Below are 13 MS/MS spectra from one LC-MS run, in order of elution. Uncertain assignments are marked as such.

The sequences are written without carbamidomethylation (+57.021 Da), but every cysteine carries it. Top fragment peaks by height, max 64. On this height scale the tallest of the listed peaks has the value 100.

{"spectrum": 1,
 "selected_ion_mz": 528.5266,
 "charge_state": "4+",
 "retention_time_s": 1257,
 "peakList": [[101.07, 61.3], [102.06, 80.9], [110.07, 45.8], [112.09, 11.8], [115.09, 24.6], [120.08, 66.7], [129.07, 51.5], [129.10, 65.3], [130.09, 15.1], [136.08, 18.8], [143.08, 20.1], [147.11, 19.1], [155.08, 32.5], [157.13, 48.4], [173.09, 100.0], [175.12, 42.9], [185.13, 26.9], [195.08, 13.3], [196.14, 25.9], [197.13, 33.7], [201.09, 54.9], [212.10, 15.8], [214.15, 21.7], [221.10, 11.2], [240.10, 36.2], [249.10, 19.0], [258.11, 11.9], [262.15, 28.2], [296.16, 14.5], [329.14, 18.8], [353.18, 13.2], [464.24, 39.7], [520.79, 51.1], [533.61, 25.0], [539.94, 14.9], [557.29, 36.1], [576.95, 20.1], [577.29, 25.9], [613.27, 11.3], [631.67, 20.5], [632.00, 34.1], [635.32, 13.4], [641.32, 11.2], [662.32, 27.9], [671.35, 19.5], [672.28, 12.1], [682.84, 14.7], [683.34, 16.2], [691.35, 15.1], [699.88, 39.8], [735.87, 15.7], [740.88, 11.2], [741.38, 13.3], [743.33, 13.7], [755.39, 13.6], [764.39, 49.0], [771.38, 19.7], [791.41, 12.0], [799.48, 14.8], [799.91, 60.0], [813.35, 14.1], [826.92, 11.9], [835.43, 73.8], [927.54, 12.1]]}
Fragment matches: 173.09 = a2; 102.06 = imm(E); 835.43 = y15 2+; 129.10 = y1-H2O; 101.07 = imm(Q); 799.91 = y14 2+; 201.09 = b2; 764.39 = y13 2+; 699.88 = y12 2+; 557.29 = y15 3+; 533.61 = y14 3+; 147.11 = y1; 329.14 = b3; 130.09 = y1-NH3; 799.48 = y7; 755.39 = y13-H2O 2+; 927.54 = y8; 791.41 = y14-NH3 2+; 826.92 = y15-NH3 2+; 112.09 = imm(R-NH3)
Peptide call: AEQLAAEAERDQPLRAQSK - almost certain, 99%

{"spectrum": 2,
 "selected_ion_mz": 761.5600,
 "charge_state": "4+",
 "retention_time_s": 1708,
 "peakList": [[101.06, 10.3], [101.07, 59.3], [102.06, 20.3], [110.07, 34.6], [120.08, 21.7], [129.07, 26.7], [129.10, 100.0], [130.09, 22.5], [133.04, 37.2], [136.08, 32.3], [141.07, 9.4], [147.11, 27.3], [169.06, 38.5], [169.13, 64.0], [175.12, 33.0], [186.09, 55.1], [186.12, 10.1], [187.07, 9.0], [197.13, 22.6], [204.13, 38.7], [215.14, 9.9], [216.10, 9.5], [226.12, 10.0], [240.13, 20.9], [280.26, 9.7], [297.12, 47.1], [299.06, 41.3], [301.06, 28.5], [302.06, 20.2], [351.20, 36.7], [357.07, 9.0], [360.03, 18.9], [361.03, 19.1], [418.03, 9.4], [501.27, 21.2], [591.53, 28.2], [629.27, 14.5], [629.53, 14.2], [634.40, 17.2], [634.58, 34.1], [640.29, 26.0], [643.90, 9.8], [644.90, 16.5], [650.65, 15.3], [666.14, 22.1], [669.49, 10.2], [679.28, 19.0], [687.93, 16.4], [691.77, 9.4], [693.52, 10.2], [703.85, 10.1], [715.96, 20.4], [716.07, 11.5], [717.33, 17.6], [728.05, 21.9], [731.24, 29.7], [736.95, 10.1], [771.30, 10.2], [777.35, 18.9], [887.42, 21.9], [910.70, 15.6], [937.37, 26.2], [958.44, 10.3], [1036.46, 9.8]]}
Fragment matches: 129.10 = y1-H2O; 101.07 = imm(Q); 297.12 = b3-H2O; 204.13 = y2; 169.06 = b2-H2O; 133.04 = imm(C(cam)); 351.20 = y3; 110.07 = imm(H); 147.11 = y1; 937.37 = y8; 640.29 = y6; 130.09 = y1-NH3; 120.08 = imm(F); 102.06 = a1; 777.35 = y7; 186.12 = y2-H2O; 1036.46 = y9; 691.77 = y12 2+; 187.07 = b2
Peptide call: EGQPVCSQRGECLCGQ(+0.98)CVCHSSDFGK - about even, 45% or EGQPVCSQ(+0.98)RGECLCGQCVCHSSDFGK - less likely, 35% or EGQPVCSQRGECLCGQCVCHSSDFGK picked at isotope +1 - less likely, 5%

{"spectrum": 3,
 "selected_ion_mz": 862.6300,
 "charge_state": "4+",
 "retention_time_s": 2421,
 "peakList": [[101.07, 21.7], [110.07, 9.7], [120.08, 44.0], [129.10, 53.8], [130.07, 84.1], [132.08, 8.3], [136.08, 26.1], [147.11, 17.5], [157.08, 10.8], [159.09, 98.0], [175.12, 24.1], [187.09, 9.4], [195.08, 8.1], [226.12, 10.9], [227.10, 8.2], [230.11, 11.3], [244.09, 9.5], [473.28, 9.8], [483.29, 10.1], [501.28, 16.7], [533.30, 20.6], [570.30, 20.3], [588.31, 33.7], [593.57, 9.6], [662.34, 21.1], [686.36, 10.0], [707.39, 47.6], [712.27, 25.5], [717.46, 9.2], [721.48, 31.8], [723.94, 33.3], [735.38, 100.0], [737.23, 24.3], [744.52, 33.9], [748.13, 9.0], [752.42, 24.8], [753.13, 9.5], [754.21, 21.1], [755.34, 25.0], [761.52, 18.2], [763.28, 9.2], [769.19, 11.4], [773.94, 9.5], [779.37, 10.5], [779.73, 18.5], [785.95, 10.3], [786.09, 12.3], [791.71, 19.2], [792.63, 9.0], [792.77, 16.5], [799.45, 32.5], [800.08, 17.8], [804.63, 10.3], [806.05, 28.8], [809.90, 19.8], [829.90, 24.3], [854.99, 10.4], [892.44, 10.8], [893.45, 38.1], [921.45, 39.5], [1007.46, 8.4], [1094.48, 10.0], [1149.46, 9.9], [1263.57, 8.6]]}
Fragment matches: 735.38 = b7; 159.09 = imm(W); 129.10 = y1-H2O; 707.39 = a7; 120.08 = imm(F); 921.45 = b8; 588.31 = b6; 101.07 = imm(Q); 662.34 = y6; 533.30 = y5; 570.30 = b6-H2O; 147.11 = y1; 501.28 = b5; 892.44 = y8; 1094.48 = y10; 473.28 = a5; 1007.46 = y9
Peptide call: RSTGVSFWTQDSDENEQEQQSDTEEGSNKK picked at isotope +1 - more likely than not, 80%

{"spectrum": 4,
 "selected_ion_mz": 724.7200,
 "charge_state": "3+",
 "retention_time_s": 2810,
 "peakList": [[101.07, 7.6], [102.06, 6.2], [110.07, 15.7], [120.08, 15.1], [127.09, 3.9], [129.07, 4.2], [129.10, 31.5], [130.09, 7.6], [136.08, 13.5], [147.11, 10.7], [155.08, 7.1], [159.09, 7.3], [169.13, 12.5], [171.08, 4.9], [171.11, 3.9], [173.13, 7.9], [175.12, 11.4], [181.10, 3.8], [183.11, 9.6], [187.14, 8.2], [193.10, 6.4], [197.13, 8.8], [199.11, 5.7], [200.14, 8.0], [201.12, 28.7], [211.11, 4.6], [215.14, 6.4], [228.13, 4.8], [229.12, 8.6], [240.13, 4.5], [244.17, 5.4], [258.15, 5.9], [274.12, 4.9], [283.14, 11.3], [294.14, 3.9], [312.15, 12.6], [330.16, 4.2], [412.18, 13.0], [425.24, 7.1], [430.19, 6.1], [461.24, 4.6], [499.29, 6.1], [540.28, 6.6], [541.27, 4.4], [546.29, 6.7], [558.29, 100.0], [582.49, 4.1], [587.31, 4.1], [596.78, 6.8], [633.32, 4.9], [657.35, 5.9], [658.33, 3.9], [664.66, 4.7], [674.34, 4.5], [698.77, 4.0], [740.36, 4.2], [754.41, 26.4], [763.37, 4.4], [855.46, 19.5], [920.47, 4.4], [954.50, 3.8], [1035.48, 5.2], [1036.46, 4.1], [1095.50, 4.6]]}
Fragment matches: 558.29 = y5; 129.10 = y1-H2O; 201.12 = a2; 754.41 = y7; 855.46 = y8; 412.18 = int(PGQE); 312.15 = b3-H2O; 169.13 = int(PV-CO); 283.14 = int(PGQ); 147.11 = y1; 197.13 = int(PV); 229.12 = b2; 187.14 = int(TI-CO); 200.14 = int(AK); 101.07 = imm(Q); 130.09 = y1-NH3; 425.24 = b4-H2O; 155.08 = int(PG); 540.28 = y5-H2O; 215.14 = int(TI); 102.06 = a1; 657.35 = y6; 258.15 = y2-H2O; 199.11 = int(TP); 461.24 = y4; 211.11 = b2-H2O; 330.16 = b3; 171.11 = int(TP-CO); 127.09 = int(PG-CO); 181.10 = int(TP-H2O)
Peptide call: EVTIAKADTTSTVTPVPGQEK - highly likely, 90%

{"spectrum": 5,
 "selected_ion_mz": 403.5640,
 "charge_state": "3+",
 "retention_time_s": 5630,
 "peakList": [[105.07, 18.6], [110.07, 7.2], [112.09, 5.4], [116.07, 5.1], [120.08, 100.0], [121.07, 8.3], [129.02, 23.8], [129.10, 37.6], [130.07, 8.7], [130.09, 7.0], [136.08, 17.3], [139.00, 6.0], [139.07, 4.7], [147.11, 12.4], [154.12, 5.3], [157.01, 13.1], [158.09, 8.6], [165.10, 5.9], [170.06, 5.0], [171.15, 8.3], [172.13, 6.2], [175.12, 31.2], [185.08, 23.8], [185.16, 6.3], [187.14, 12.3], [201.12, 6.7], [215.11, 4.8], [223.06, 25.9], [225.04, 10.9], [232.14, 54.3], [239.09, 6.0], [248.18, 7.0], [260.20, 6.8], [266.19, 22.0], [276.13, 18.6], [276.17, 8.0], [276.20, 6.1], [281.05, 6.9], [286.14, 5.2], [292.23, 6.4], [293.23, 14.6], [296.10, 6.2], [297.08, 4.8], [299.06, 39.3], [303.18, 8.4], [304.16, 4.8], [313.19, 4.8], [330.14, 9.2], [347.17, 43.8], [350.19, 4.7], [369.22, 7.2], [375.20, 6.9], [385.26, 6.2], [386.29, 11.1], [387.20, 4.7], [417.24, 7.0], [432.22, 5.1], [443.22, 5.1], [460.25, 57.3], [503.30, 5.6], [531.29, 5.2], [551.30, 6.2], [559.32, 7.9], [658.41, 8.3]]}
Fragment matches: 120.08 = imm(F); 460.25 = y4; 232.14 = y2; 347.17 = y3; 175.12 = y1; 330.14 = y3-NH3; 158.09 = y1-NH3; 276.17 = b2; 559.32 = y5; 248.18 = a2; 375.20 = int(FQV); 551.30 = b4; 503.30 = int(KFQV); 112.09 = imm(R-NH3); 286.14 = int(IN(+0.98)G); 443.22 = y4-NH3; 215.11 = y2-NH3
Peptide call: FKFQVVIN(+0.98)GR - almost certain, 99%

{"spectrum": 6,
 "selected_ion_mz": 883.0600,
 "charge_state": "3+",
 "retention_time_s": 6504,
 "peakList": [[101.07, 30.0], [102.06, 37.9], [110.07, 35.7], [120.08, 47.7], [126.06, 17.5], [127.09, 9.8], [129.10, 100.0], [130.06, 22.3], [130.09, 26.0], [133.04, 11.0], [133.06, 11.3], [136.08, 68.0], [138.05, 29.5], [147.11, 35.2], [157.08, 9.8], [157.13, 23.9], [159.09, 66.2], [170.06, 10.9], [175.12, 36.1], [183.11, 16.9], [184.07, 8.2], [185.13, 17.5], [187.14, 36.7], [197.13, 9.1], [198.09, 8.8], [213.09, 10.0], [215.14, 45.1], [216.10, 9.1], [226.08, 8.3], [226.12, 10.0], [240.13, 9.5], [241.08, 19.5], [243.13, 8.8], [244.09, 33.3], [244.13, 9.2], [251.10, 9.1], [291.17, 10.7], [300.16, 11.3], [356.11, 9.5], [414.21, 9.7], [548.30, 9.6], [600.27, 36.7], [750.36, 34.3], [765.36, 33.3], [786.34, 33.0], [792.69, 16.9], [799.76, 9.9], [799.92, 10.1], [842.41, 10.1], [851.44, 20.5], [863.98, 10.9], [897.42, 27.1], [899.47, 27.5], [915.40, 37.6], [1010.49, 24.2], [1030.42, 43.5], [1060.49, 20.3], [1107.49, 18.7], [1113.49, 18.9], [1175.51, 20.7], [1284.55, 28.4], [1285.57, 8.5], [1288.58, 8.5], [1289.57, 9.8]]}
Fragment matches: 129.10 = y1-H2O; 136.08 = imm(Y); 159.09 = imm(W); 120.08 = imm(F); 1030.42 = b9; 102.06 = imm(E); 915.40 = b8; 600.27 = b6; 147.11 = y1; 750.36 = y7; 786.34 = b7; 101.07 = imm(Q); 897.42 = y8; 130.09 = y1-NH3; 1175.51 = y10; 1060.49 = y9; 300.16 = int(ALD); 291.17 = y3; 414.21 = b4; 548.30 = y5
Peptide call: GRAEGEWEDQEALDYFSDKESGK picked at isotope +1 - highly likely, 90%

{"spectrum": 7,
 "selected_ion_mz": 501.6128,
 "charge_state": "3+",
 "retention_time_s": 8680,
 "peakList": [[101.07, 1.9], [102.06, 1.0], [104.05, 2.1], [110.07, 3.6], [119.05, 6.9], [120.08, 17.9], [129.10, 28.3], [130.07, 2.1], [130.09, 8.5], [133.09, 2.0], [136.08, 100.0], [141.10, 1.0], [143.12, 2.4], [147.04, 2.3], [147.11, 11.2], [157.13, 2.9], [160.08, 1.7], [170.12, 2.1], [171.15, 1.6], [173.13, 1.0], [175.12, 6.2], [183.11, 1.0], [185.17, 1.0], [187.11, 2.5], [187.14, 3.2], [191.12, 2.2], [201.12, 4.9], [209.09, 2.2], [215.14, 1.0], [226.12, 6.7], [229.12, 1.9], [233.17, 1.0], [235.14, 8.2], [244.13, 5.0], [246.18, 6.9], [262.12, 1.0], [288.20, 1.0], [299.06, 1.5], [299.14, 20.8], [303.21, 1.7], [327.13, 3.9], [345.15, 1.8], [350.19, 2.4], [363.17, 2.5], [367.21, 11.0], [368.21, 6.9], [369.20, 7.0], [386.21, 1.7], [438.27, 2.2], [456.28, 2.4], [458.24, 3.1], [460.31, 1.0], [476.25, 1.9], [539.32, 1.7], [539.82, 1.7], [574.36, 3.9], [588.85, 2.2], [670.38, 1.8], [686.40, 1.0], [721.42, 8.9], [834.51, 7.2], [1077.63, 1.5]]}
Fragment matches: 136.08 = imm(Y); 129.10 = y1-H2O; 299.14 = a2; 120.08 = imm(F); 147.11 = y1; 721.42 = y6; 130.09 = y1-NH3; 834.51 = y7; 246.18 = y2; 244.13 = int(DK); 327.13 = b2; 574.36 = y5; 187.14 = int(TI-CO); 363.17 = int(FNT); 456.28 = int(VDKL); 588.85 = y10 2+; 476.25 = int(LFNT); 345.15 = int(FNT-H2O); 670.38 = y11 2+; 539.82 = y9 2+ M+1; 539.32 = y9 2+; 1077.63 = y9; 262.12 = int(FN); 460.31 = y4; 215.14 = int(TI)
Peptide call: YYVDKLFNTIVK - almost certain, 99%

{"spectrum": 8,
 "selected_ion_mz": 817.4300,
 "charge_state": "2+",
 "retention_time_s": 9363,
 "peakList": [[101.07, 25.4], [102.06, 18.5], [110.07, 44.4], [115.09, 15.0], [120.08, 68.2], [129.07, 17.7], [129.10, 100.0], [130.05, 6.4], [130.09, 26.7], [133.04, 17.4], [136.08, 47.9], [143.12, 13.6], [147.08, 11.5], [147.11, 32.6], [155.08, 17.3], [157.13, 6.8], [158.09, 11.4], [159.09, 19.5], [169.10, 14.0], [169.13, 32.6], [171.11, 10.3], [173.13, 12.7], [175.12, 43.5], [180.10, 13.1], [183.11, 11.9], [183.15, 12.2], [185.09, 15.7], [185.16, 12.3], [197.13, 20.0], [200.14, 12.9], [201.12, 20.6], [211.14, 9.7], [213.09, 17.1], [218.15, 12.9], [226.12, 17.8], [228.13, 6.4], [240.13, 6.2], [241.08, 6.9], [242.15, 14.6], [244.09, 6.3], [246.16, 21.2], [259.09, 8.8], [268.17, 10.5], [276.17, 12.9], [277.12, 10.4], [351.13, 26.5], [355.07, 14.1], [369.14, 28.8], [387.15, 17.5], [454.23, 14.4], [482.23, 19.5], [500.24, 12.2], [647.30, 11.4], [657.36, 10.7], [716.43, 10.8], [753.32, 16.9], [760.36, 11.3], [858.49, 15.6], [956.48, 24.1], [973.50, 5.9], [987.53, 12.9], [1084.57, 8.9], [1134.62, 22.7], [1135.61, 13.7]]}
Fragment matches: 129.10 = y1-H2O; 120.08 = imm(F); 147.11 = y1; 369.14 = b4-H2O; 130.09 = y1-NH3; 101.07 = imm(Q); 1134.62 = y10; 201.12 = y2-NH3; 482.23 = b5-H2O; 102.06 = imm(E); 387.15 = b4; 213.09 = b2; 185.09 = a2; 200.14 = y2-H2O; 218.15 = y2; 500.24 = b5; 647.30 = b6; 716.43 = y6
Peptide call: (-17.03)-QTSSIFEAAKQELAK - highly likely, 90%

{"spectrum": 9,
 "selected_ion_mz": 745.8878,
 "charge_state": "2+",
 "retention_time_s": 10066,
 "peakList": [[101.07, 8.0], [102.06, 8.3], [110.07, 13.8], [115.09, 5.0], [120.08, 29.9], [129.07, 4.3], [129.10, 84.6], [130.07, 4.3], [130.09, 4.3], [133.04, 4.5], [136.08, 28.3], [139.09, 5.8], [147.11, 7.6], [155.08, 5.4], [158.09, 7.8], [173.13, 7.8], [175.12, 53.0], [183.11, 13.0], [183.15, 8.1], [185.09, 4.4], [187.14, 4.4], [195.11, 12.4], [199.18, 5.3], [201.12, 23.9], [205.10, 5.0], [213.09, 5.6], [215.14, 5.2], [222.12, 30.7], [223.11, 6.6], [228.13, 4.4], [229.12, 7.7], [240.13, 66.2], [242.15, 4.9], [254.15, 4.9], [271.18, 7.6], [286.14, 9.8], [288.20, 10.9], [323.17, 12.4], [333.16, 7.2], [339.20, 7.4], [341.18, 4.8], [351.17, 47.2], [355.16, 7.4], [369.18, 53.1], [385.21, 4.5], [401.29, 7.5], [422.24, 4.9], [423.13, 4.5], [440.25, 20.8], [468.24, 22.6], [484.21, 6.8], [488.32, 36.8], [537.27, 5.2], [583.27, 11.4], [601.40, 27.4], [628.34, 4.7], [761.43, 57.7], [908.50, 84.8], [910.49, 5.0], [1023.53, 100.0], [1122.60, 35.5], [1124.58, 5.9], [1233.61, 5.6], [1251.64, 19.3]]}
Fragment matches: 1023.53 = y8; 908.50 = y7; 240.13 = b2; 761.43 = y6; 369.18 = b3; 175.12 = y1; 351.17 = b3-H2O; 488.32 = y4; 1122.60 = y9; 222.12 = b2-H2O; 120.08 = imm(F); 601.40 = y5; 201.12 = int(IS); 468.24 = b4; 440.25 = a4; 1251.64 = y10; 183.11 = int(IS-H2O); 583.27 = b5; 288.20 = y2; 102.06 = imm(E); 101.07 = imm(Q); 158.09 = y1-NH3; 173.13 = int(IS-CO); 229.12 = int(EV); 271.18 = y2-NH3; 401.29 = y3; 223.11 = b2-NH3; 341.18 = a3; 133.04 = imm(C(cam)); 423.13 = int(DFC)
Peptide call: (-17.03)-QKEVDFCISLLR - almost certain, 99%

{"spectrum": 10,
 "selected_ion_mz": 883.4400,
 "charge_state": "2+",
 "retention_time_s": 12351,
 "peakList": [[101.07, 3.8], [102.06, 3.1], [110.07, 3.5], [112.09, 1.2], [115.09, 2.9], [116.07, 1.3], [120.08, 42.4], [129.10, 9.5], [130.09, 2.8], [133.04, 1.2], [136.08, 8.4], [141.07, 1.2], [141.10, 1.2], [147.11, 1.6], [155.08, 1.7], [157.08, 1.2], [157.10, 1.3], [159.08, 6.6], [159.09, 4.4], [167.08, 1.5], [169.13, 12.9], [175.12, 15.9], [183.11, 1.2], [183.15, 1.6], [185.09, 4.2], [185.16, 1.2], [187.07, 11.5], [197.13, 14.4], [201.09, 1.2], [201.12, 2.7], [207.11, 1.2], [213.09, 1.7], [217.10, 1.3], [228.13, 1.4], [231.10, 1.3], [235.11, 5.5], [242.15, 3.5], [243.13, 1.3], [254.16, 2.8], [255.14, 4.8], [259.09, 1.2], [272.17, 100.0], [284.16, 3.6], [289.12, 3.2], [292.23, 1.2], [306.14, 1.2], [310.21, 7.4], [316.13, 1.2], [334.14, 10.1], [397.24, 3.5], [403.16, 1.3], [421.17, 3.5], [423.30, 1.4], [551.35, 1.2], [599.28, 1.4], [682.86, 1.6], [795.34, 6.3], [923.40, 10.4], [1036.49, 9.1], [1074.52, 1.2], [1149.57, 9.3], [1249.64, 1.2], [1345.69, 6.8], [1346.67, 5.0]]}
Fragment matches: 272.17 = y2; 120.08 = imm(F); 175.12 = y1; 197.13 = int(PV); 169.13 = int(PV-CO); 187.07 = b2; 923.40 = y7; 334.14 = b3; 1149.57 = y9; 1036.49 = y8; 310.21 = int(PVL); 1345.69 = y11; 159.08 = a2; 795.34 = y6; 235.11 = int(FS); 255.14 = y2-NH3; 185.09 = int(SP); 101.07 = imm(Q); 284.16 = int(SPV); 421.17 = b4; 242.15 = int(LQ); 397.24 = int(SPVL); 254.16 = y2-H2O; 213.09 = int(DP); 167.08 = int(SP-H2O); 423.30 = int(PVLL); 599.28 = b6-H2O; 403.16 = b4-H2O; 157.10 = int(SP-CO); 217.10 = int(FS-H2O); 112.09 = imm(R-NH3); 316.13 = b3-H2O; 207.11 = int(FS-CO); 306.14 = a3; 133.04 = imm(C(cam)); 551.35 = int(PVLLQ)
Peptide call: DAFSPVLLQFCTDPR - highly likely, 90%

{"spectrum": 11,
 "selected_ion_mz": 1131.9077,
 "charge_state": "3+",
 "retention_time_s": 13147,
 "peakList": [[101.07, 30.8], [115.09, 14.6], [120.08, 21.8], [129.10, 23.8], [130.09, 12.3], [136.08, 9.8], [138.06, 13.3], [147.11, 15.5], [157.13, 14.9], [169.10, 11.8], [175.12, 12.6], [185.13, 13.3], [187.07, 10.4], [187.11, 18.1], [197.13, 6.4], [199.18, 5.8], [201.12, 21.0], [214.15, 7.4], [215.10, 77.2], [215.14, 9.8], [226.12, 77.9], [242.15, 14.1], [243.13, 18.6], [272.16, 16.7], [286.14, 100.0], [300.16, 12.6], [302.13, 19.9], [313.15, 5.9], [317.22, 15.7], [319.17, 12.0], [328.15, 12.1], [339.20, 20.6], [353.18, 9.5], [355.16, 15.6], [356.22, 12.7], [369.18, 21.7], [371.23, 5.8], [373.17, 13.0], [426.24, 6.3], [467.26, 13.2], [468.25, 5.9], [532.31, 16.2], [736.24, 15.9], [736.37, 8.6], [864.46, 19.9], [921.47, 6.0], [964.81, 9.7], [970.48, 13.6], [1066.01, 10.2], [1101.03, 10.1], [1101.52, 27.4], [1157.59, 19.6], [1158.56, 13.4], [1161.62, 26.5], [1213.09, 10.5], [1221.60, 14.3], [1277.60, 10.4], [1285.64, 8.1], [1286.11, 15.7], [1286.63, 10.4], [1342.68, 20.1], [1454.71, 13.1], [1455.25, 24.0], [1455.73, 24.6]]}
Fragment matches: 286.14 = b3; 215.10 = b2; 101.07 = imm(Q); 1161.62 = y12; 129.10 = y1-H2O; 120.08 = imm(F); 339.20 = int(PQL); 864.46 = y9; 1157.59 = y21 2+; 187.11 = a2; 272.16 = int(ALS); 532.31 = y5; 317.22 = y3; 147.11 = y1; 1221.60 = y22 2+; 242.15 = int(LGA); 467.26 = int(PQLQ); 1454.71 = y26 2+; 300.16 = int(DAL); 130.09 = y1-NH3; 1213.09 = y22-NH3 2+; 1101.03 = y20 2+; 136.08 = imm(Y); 1285.64 = y23 2+; 426.24 = int(LSPQ); 313.15 = int(SPQ); 468.25 = b5-H2O
Peptide call: VDALSPQLQQLACECYSRLPSLGAGFSQGLK - highly likely, 90%

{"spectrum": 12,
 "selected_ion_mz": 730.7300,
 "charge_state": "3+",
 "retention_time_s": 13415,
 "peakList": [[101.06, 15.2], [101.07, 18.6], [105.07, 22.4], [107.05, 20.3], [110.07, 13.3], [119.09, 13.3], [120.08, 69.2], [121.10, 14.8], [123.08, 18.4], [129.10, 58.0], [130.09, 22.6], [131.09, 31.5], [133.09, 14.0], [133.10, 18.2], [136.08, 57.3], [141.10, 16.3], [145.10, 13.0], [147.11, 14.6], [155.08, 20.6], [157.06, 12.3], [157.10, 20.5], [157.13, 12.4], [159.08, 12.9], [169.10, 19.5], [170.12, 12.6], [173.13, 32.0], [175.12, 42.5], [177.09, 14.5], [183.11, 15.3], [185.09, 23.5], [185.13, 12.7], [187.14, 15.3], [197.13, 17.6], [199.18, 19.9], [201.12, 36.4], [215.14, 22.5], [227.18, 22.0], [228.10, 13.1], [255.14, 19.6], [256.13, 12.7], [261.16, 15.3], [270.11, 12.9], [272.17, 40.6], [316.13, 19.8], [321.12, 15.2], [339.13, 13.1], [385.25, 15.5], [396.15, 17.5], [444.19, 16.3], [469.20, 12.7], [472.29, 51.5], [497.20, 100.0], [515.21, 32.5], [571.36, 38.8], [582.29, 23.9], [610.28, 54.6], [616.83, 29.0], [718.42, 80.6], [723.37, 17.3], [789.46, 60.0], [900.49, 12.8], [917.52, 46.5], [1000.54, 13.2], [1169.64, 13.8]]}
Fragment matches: 718.42 = y6; 120.08 = imm(F); 789.46 = y7; 472.29 = y4; 917.52 = y8; 175.12 = y1; 272.17 = y2; 571.36 = y5; 515.21 = b6-NH3; 616.83 = y11 2+; 316.13 = int(PAM(+15.99)); 255.14 = y2-NH3; 101.07 = a1; 444.19 = int(PAM(+15.99)Q); 385.25 = y3; 270.11 = b3-NH3; 900.49 = y8-NH3; 256.13 = int(SPA)
Peptide call: QASSGTIILSPAM(+15.99)QAFVSLPR - highly likely, 90%

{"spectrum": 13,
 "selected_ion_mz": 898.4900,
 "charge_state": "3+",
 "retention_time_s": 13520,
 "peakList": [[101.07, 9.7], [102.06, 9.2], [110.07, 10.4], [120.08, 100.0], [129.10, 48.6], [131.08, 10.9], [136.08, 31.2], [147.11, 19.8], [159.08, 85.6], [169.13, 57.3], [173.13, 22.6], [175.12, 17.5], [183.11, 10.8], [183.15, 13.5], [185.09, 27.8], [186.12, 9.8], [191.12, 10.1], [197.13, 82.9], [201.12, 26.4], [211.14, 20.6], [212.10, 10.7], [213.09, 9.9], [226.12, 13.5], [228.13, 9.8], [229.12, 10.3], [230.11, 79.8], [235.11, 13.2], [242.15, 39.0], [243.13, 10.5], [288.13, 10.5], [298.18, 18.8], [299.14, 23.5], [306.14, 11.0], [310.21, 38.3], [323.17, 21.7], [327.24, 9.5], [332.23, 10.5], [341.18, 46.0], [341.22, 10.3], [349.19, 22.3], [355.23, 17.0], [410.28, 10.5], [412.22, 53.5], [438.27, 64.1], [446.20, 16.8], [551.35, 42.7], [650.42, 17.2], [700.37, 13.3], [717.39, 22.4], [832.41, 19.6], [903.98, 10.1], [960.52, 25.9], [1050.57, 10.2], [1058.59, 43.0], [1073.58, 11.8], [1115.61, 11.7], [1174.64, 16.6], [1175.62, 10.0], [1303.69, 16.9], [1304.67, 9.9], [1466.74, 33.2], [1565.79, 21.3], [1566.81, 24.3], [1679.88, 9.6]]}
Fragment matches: 120.08 = imm(F); 159.08 = b2; 230.11 = b3; 438.27 = int(PVIQ); 129.10 = y1-H2O; 1058.59 = y18 2+; 551.35 = int(PVIQI); 310.21 = int(IPV); 1466.74 = y12; 136.08 = imm(Y); 960.52 = y8; 717.39 = y6; 1565.79 = y13; 147.11 = y1; 832.41 = y7; 298.18 = int(SIP); 650.42 = int(PVIQIV); 355.23 = int(IQI); 1303.69 = y11; 446.20 = b5-H2O; 1174.64 = y10; 700.37 = y6-NH3; 1073.58 = y9; 306.14 = int(AFS); 131.08 = a2; 212.10 = b3-H2O; 332.23 = y3; 288.13 = int(AFS-H2O); 341.22 = int(VIQ); 903.98 = y15 2+; 101.07 = imm(Q); 102.06 = imm(E)
Peptide call: TGAFSIPVIQIVYETLKDQQEGKK picked at isotope +1 - highly likely, 90%

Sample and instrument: Sample organism: Homo sapiens. Experimental condition: material: peripheral blood mononuclear cells; treatment: inflammatory stimulation; extract: nuclear proteins; method: Q Exactive LC-MS/MS. Enzyme used for proteolysis: trypsin. Spectra were acquired by HCD fragmentation.